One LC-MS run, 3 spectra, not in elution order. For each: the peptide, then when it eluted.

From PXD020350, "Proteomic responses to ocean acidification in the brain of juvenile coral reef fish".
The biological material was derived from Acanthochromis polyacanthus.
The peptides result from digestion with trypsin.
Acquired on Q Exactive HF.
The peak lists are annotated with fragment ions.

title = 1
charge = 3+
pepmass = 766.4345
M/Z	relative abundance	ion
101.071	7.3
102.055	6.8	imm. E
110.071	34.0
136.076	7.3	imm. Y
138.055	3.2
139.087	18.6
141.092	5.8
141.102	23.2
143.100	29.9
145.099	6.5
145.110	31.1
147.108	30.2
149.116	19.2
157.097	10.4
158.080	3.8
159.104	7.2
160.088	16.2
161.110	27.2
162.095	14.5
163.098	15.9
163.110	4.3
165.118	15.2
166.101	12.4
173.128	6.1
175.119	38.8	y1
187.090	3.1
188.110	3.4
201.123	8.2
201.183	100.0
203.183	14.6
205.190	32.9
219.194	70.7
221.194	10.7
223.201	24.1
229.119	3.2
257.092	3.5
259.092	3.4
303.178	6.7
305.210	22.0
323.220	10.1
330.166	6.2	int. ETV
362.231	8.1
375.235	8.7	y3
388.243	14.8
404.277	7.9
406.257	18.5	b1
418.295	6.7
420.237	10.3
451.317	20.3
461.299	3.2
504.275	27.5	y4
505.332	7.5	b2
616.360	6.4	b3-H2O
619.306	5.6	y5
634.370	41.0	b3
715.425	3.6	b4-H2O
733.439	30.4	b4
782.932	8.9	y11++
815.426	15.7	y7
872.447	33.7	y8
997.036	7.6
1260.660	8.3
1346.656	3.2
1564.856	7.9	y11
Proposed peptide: (+304.21)-TVEVPYK(+304.21)GPVDETVR
ID confidence: confident
Elution time: 21.6 minutes

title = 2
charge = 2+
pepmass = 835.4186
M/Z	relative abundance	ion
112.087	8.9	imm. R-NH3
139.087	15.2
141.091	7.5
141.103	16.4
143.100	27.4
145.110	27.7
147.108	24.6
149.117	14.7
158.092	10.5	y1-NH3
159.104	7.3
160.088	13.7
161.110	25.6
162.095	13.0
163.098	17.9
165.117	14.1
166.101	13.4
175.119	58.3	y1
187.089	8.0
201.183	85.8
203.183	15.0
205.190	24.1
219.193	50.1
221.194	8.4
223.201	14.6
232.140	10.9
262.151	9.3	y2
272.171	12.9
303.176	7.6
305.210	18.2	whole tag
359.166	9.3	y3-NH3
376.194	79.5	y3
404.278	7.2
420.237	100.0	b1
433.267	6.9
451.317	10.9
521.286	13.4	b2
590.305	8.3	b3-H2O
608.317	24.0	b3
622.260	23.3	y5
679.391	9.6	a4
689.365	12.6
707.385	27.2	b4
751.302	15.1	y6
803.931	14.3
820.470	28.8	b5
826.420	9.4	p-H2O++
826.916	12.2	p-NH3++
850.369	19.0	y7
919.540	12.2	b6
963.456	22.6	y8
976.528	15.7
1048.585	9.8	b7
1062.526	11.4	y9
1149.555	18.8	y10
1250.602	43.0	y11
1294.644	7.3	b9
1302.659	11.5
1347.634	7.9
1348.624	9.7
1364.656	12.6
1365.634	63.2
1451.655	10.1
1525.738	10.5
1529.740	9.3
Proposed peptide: (+304.21)-DTSVIVEMDNSR
ID confidence: confident
Elution time: 22.6 minutes

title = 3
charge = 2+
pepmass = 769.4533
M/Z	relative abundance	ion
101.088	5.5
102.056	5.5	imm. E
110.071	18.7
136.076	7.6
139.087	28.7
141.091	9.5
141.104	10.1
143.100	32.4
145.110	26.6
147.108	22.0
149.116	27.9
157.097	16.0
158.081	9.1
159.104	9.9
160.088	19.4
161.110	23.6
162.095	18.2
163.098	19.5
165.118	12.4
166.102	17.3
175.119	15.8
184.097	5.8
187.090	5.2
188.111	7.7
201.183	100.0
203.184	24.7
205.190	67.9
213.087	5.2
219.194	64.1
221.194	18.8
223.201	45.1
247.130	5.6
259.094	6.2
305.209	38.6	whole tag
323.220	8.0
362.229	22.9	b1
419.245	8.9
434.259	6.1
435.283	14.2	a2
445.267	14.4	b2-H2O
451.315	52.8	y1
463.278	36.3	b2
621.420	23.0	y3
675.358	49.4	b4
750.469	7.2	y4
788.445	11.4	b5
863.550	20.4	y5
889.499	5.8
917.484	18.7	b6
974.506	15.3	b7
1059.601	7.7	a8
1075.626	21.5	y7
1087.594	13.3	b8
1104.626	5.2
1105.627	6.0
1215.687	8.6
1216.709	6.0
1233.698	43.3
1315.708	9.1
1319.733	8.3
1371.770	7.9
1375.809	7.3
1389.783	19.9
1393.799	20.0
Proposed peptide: (+304.21)-GTPDLEGLK(+304.21)
ID confidence: confident
Elution time: 21.2 minutes